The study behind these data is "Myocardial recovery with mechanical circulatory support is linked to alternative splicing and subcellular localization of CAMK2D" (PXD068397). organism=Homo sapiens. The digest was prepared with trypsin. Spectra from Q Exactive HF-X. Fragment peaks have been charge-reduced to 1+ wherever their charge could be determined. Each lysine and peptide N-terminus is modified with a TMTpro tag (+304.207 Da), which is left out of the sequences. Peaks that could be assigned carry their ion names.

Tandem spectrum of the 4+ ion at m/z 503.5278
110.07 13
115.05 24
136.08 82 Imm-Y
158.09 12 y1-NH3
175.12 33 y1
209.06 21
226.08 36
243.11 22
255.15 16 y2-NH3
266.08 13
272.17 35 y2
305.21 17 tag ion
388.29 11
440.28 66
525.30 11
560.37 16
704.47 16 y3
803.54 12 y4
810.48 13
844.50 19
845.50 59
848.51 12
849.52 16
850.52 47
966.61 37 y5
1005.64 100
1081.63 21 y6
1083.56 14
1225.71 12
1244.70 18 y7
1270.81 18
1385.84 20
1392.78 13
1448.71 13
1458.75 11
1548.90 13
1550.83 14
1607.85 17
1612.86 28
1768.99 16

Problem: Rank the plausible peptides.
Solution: NQGYYDYVKPR
Conf.: 99%

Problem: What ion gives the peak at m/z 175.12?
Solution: The ion y1 gives the peak at m/z 175.12; it corresponds to the last residue (R), charge 1+.

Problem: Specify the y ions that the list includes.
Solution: y1, y2, y3, y4, y5, y6 and y7.